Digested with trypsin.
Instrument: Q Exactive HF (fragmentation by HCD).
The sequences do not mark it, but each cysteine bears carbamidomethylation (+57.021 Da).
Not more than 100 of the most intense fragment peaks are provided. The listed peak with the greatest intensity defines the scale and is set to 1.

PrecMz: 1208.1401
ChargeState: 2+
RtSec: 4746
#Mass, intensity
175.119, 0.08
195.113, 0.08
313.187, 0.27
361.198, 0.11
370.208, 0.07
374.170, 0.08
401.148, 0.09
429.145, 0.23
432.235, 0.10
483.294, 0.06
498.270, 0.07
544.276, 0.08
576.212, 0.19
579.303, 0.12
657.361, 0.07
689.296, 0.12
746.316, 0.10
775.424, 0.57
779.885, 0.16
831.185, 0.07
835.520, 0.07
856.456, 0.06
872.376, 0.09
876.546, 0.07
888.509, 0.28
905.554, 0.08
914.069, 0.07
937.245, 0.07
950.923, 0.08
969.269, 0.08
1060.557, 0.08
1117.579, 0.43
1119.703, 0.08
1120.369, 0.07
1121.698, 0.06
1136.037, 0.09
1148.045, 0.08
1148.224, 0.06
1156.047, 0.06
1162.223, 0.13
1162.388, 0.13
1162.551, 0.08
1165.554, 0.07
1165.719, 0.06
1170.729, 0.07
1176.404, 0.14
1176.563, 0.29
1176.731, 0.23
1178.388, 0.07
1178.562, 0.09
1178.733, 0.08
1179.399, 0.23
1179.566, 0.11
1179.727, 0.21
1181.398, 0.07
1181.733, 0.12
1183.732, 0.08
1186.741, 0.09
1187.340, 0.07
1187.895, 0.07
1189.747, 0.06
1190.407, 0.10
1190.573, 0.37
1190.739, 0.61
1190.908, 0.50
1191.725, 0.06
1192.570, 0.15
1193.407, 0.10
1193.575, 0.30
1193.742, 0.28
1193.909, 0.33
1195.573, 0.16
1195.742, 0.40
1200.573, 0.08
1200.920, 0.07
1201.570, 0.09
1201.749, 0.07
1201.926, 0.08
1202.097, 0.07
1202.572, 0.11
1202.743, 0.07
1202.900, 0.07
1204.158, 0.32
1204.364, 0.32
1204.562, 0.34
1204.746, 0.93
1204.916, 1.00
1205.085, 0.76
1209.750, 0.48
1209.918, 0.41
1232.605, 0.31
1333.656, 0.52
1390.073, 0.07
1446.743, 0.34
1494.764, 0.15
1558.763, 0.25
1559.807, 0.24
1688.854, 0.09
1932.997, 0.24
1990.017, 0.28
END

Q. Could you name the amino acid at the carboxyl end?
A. Residue: arginine (R).

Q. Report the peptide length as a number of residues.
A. A total of 22 residues.

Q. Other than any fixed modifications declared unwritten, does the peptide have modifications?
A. Negative.

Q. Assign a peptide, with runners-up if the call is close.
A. IAQLGPFELLTDGGDIPVFAWR
Reliability: 0.99

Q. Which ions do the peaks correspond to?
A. 175.119: y1 | 313.187: b3 | 361.198: y2 | 370.208: internal AQLG | 374.170: internal PFE | 432.235: y3 | 483.294: b5 | 579.303: y4 | 775.424: y6 | 856.456: b8 | 888.509: y7 | 1060.557: y9 | 1117.579: y10 | 1232.605: y11 | 1333.656: y12 | 1446.743: y13 | 1688.854: y15 | 1932.997: y17 | 1990.017: y18

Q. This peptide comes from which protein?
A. Glutamate decarboxylase (gad, P73043), residues 360 to 381.

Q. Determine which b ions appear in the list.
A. b3, b5 and b8.

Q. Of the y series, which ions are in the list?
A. y1, y2, y3, y4, y6, y7, y9, y10, y11, y12, y13, y15, y17 and y18.

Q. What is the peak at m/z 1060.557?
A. You are looking at y9 at m/z 1060.557, which corresponds to the last 9 residues (GDIPVFAWR), charge 1+.